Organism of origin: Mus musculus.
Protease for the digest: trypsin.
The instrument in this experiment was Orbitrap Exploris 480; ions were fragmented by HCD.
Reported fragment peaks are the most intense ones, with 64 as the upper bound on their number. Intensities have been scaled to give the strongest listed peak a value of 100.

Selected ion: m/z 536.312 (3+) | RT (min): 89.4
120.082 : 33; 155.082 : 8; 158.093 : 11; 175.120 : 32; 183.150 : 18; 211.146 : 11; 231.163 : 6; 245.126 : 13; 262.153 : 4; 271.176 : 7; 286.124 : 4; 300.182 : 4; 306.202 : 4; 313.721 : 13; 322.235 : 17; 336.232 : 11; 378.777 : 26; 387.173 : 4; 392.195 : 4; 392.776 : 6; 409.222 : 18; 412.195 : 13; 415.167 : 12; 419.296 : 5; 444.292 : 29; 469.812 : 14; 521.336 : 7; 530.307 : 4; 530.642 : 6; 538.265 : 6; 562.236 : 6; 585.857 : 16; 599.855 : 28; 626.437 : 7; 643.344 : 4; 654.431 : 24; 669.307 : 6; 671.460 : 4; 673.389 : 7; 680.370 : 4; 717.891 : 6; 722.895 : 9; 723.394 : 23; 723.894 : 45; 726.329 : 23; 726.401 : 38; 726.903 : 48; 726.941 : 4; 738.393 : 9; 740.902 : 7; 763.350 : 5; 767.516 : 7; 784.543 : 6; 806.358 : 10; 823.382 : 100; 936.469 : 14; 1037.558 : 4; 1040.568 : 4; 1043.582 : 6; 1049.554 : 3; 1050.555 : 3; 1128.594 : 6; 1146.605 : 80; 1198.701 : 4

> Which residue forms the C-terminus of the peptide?
Residue: arginine (R).

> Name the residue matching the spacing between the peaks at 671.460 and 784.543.
Gap 113.083: leucine or isoleucine (L/I), residue mass 113.084.

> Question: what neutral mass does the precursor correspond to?
Mass (neutral) 1605.914 Da, computed as (m/z − 1.00728) × 3.

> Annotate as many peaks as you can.
175.120: y1, 262.153: y2, 409.222: y3, 538.265: y4, 669.307: y5, 726.329: y6, 823.382: y7, 412.195: y7²⁺, 936.469: y8, 1049.554: y9, 1146.605: y10, 231.163: b1²⁺, 671.460: b3, 336.232: b3²⁺, 784.543: b4, 392.776: b4²⁺, 469.812: b6²⁺, 1198.701: b8, 599.855: b8²⁺, 673.389: b9²⁺, 158.093: y1-NH3, 245.126: y2-NH3, 392.195: y3-NH3, 806.358: y7-NH3, 1128.594: y10-H2O, 271.176: b2-NH3²⁺, 654.431: b3-NH3, 767.516: b4-NH3, 530.307: parent-H2O³⁺, 155.082: internal PG, 183.150: internal PI-CO, 211.146: internal PI, 286.124: internal PGM, 415.167: internal PGME, 562.236: internal PGMEF, 120.082: F immonium, 530.642: parent-H2O³⁺+i, 1050.555: y9+i

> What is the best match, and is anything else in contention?
(+304.21)-RPIIPGMEFSR [99%]